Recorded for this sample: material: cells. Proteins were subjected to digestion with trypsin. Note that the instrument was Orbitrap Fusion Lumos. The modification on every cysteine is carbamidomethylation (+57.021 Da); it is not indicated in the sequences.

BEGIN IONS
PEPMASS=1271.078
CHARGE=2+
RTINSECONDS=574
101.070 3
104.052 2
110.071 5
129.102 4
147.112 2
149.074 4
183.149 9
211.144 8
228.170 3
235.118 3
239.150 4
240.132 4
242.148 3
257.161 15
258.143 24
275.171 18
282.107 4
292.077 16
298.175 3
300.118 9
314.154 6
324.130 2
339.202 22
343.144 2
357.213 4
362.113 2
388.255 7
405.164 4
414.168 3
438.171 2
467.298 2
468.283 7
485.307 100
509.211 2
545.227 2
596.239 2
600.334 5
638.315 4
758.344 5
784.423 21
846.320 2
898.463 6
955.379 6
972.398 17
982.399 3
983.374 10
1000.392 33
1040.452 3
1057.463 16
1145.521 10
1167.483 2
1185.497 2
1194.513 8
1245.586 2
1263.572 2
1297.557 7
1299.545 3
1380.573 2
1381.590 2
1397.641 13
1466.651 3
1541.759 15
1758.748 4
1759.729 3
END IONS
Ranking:
1. MCLSANGEHPSLVSCNPSDPLQK (near certain, 99%)
PTMs: only the fixed ones
Chemical formula: C104H169N31O37S3
Order not fixed by the main ion series: M1-C2, S4-H9, P10-L12, S14-C15, P17-S18
Peak annotations:
485.307 → y4
1000.392 → b9
258.143 → y2-NH3
339.202 → internal PLQ
784.423 → y7
275.171 → y2
972.398 → a9
292.077 → b2
1541.759 → y14
257.161 → y2-H2O
983.374 → b9-NH3
1145.521 → y10
300.118 → internal PSD
183.149 → internal PL-CO
211.144 → internal PL
388.255 → y3
1297.557 → b12
468.283 → y4-NH3
898.463 → y8
600.334 → y5
110.071 → imm(H)
282.107 → internal PSD-H2O
129.102 → y1-H2O
405.164 → b3
638.315 → internal PSDPLQ
298.175 → internal PSL
101.070 → imm(Q)
982.399 → b9-H2O
1466.651 → b14-NH3
235.118 → internal HP
242.148 → internal LQ
545.227 → b5-H2O
362.113 → internal SCN
467.298 → y4-H2O
324.130 → internal GEH
147.112 → y1
846.320 → b8-NH3
438.171 → internal NGEH
104.052 → imm(M)